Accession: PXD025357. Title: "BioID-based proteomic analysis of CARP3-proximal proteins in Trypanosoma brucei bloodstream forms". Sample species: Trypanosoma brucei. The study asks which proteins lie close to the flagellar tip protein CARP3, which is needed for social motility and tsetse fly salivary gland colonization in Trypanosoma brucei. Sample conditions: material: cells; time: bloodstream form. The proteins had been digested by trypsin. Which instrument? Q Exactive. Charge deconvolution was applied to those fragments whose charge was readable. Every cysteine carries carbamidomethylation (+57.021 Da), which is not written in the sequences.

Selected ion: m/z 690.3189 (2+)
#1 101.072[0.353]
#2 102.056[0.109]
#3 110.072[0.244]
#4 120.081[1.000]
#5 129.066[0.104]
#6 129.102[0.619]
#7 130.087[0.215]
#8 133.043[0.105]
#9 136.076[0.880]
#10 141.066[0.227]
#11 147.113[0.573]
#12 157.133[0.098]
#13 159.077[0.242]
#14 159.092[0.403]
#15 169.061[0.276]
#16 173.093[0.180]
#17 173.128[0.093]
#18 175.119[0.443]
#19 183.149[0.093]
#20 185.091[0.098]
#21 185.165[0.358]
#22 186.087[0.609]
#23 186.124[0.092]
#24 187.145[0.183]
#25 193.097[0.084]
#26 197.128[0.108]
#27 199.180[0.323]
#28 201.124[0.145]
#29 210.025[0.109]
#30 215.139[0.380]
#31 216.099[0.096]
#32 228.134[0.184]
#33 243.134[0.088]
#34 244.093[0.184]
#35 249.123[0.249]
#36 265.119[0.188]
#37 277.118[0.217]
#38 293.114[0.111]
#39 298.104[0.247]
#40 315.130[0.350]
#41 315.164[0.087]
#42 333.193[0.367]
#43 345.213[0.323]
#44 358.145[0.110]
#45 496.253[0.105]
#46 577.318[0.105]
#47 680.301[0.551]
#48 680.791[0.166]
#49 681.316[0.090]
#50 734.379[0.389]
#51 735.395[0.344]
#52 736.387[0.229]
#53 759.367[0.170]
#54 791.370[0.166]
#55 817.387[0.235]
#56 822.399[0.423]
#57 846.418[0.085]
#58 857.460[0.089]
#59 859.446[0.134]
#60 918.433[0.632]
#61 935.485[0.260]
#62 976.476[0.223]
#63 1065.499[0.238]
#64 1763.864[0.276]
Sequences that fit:
* ANEFTGTYYWK (high)
Chemical formula: C66H86N14O19; Theoretical neutral mass: 1378.6194 Da; Mass error: +2.8 ppm; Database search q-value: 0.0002; From protein: 60S ribosomal export protein NMD3 (Tb07.29K4.160, Q57VU3)
Fragment matches: y1 at 147.113, y2 at 333.193, y3 at 496.253, y6 at 817.387, y7 at 918.433, y8 at 1065.499, b2 at 186.087, b3 at 315.130, y1-H2O at 129.102, y1-NH3 at 130.087, b2-NH3 at 169.061, b3-NH3 at 298.104, prec-H2O++ at 681.316, imm. E at 102.056, imm. F at 120.081, imm. Y at 136.076, imm. W at 159.092